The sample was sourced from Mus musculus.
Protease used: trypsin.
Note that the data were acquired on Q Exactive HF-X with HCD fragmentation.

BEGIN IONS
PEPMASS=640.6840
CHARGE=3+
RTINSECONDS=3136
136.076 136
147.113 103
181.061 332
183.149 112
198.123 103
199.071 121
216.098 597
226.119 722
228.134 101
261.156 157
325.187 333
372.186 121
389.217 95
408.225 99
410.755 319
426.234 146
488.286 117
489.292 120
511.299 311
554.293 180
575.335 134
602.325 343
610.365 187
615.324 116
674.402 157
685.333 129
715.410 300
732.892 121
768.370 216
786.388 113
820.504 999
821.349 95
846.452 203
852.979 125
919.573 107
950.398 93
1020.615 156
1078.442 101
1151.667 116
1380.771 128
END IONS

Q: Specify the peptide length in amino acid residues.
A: It contains 17 residues.

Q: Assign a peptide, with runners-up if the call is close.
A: SQPQVTQMTVPLVHQVK
Est. probability: 0.99

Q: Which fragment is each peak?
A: y1 (147.113), b2-NH3 (199.071), b2 (216.098), PQV internal (325.187), y7^2+ (410.755), PQVT internal (426.234), y4 (511.299), PQVTQ internal (554.293), y5 (610.365), PLVHQV internal (674.402), PQVTQM internal (685.333), y7 (820.504), y15^2+ (852.979), y8 (919.573), y9 (1020.615), y10 (1151.667), y12 (1380.771)